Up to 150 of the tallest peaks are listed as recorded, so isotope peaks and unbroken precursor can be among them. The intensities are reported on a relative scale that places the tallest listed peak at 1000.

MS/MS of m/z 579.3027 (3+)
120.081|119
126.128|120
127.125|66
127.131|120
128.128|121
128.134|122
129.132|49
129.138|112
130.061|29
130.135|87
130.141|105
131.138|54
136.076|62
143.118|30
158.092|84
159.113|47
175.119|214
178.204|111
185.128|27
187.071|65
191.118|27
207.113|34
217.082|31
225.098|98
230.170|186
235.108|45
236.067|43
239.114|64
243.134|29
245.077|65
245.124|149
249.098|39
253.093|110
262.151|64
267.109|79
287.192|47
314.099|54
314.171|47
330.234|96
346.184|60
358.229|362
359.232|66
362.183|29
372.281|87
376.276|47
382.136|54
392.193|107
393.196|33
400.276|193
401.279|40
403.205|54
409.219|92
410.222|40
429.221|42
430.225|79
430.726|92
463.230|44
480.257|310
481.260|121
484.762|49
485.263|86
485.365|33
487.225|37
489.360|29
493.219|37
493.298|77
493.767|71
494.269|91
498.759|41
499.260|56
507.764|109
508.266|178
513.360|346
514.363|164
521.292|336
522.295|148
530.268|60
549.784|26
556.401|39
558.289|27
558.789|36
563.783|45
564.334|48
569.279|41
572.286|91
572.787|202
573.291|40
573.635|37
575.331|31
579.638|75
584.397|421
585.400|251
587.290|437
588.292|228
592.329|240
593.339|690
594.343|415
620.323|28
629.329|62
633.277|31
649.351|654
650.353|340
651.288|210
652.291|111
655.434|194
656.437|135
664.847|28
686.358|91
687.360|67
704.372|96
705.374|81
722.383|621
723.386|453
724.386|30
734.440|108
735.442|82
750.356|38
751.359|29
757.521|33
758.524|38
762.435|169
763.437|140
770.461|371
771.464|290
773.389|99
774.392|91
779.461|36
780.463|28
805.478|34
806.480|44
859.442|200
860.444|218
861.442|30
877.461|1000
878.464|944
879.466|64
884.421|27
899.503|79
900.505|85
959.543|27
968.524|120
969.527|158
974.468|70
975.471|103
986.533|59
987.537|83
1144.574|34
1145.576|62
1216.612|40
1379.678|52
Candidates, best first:
1. (+229.16)-QYAGLDHELAFSR | 0.99
Modified residues: a TMT 6/10/11-plex tag on the N-terminus
Calculated mass: 1734.8892 Da
Mass error: -1.7 ppm
Explained intensity: 62%
Bonds covered: 12 of 12
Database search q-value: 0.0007
Taxon: Mus musculus
Neutral mass: 1734.886 Da
Stretches of unproven order: none
Labelled peaks: 877.461 = b6, 878.464 = b6 iso1, 593.339 = y5, 649.351 = b4, 722.383 = y6, 723.386 = y6 iso1, 594.343 = y5 iso1, 358.229 = b1, 650.353 = b4 iso1, 521.292 = b2, 480.257 = y4, 592.329 = b3, 860.444 = y7 iso1, 175.119 = y1, 572.787 = y10^2, 859.442 = y7, 230.170 = intact tag, 762.435 = b5, 245.124 = y2-17, 522.295 = b2 iso1, 763.437 = b5 iso1, 128.134 = tag reporter, 128.128 = tag reporter, 481.260 = y4 iso1, 126.128 = tag reporter, 127.131 = tag reporter, 120.081 = F immonium, 129.138 = tag reporter, 253.093 = int(DH), 507.764 = b7^2, 734.440 = a5, 392.193 = y3-17, 130.141 = tag reporter, 225.098 = int(DH-28), 330.234 = a1, 704.372 = y6-18, 409.219 = y3, 572.286 = b8^2, 130.135 = tag reporter, 158.092 = y1-17, 735.442 = a5 iso1, 705.374 = y6-18 iso1, 267.109 = int(HE), 430.225 = y7^2, 493.298 = a2, 974.468 = y8, 127.125 = tag reporter, 359.232 = b1 iso1, 879.466 = b6 iso2, 239.114 = int(HE-28), 262.151 = y2, 136.076 = Y immonium, 131.138 = tag reporter, 382.136 = int(DHE), 129.132 = tag reporter, 564.334 = a3, 314.171 = int(ELA), 235.108 = int(YA), 463.230 = y4-17, 498.759 = b7-18^2, 410.222 = y3 iso1, 573.291 = y10^2 iso1, 249.098 = int(HE-18), 207.113 = int(YA-28), 1144.574 = y10, 393.196 = y3-17 iso1, 575.331 = y5-18, 724.386 = y6 iso2, 861.442 = y7 iso2, 243.134 = int(EL), 185.128 = int(LA)
Further peaks fit a co-eluting peptide: (+229.16)-GILAADESVGTM(+15.99)GNR/3 at m/z 579.30, with 346.184 = y3, 400.276 = b2, 493.219 = y4, 513.360 = b3, 584.397 = b4, 651.288 = y6, 655.434 = b5, 750.356 = y7, 770.461 = b6, 899.503 = b7, 986.533 = b8

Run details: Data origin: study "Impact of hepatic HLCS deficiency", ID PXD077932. Source organism: Mus musculus. Experimental condition: run type: fraction series; material: liver; genotype: Hlcs floxed; time: 24 h fasted; tmt mix: eGFP-injected control and iCre-injected Hlcs liver knockout; fraction: 15. Digestion protease: trypsin. Run on Orbitrap Fusion Lumos, fragmented with HCD.